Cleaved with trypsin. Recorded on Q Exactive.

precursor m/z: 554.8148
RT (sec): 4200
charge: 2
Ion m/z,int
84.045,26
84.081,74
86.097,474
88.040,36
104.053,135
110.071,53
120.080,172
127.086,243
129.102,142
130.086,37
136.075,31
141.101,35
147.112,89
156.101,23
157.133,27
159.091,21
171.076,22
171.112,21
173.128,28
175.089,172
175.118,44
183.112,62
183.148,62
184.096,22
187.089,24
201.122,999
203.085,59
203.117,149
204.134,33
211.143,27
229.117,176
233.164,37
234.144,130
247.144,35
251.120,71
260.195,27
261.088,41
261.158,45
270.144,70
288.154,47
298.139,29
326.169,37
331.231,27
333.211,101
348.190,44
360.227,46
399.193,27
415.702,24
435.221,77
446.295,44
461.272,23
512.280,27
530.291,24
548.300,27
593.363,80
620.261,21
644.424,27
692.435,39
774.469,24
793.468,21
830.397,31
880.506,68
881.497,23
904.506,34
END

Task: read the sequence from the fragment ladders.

Neutral precursor mass: 1107.615 Da, from m/z 554.8148 at charge 2+.

For the y series, read from the C-terminus and start from water plus a proton (19.018):
y1 147.112: +128.094 = K
y2 234.144: +87.032 = S
y3 333.211: +99.067 = V
y4 446.295: +113.084 = L/I
y5 593.363: +147.068 = F
y6 692.435: +99.072 = V
y8 880.506: +188.071 = a gap that may be G + M, or S + T (this step gives no order)
From the last y ion to the whole peptide (MH+): 228.12 = a gap that may be D + L/I, or E + V (this step gives no order)

These singly charged ions give only part of the sequence: (228.12 Da)(188.071 Da)VFLVSK. Each L may be isoleucine.

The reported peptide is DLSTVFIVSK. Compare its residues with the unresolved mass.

The gap of 228.12 is DL, calculated 228.111.
The gap of 188.071 is ST, calculated 188.080.
The peptide's calculated mass is 1107.618 Da.

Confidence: almost certain
Assigned peaks:
84.081	immonium K-NH3
86.097	immonium L/I
88.040	a1
120.080	immonium F
129.102	y1-H2O
130.086	y1-NH3
147.112	y1
201.122	a2
229.117	b2
233.164	int. FI-CO
234.144	y2
247.144	int. VF
261.158	int. FI
288.154	a3
298.139	b3-H2O
333.211	y3
348.190	int. TVF
360.227	int. VFI
435.221	int. STVF
446.295	y4
461.272	int. TVFI
593.363	y5
692.435	y6
880.506	y8